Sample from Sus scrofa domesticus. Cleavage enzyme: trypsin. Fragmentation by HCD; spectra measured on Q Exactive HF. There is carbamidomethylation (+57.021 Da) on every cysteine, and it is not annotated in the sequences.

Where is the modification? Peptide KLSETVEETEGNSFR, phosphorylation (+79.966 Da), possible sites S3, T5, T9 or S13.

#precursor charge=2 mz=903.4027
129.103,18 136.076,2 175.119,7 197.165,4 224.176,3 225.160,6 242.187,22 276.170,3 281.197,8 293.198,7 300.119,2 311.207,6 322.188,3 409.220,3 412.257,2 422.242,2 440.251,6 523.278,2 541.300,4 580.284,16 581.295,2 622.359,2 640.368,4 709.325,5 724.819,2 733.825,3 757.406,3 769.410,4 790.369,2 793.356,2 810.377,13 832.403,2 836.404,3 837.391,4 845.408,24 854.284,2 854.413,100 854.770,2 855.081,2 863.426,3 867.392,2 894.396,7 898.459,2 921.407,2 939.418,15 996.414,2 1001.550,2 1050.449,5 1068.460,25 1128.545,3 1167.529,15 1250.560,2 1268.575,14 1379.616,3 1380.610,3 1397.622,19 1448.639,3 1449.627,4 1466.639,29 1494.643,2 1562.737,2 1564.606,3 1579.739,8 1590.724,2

y11 at 1268.575 and y12 at 1397.622 will fit S3 but will not fit T5. Fits S3, not T9: y8 at 939.418, y9 at 1068.460 and y12 at 1397.622. Evidence: y5 at 580.284, y9 at 1068.460 and y12 at 1397.622. Fits S3. Does not fit S13. The answer is S3, corresponding to KLS[Phospho]ETVEETEGNSFR.

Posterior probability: 99%
Identified fragments: y1 at 175.119 | y2 at 322.188 | y3 at 409.220 | y5 at 580.284 | y6 at 709.325 | y7 at 810.377 | y8 at 939.418 | y9 at 1068.460 | y10 at 1167.529 | y11 at 1268.575 | y12 at 1397.622 | y13 at 1564.606 | b2 at 242.187 | b7 at 867.392 | y8-H2O at 921.407 | y9-H2O at 1050.449 | y11-H2O at 1250.560 | y12-H2O at 1379.616 | y13-H3PO4 at 1466.639 | y13-H3PO4^2+ at 733.825 | y14-H3PO4 at 1579.739 | y14-H3PO4^2+ at 790.369 | b2-H2O at 224.176 | b2-NH3 at 225.160 | b3-H3PO4 at 311.207 | b4-H3PO4 at 440.251 | b5-H3PO4 at 541.300 | b6-H3PO4 at 640.368 | b7-H3PO4 at 769.410 | b8-H3PO4 at 898.459 | b10-H3PO4 at 1128.545 | prec-H3PO4^2+ at 854.413 | prec-H2O^2+ at 894.396 | y12-H2O iso1 at 1380.610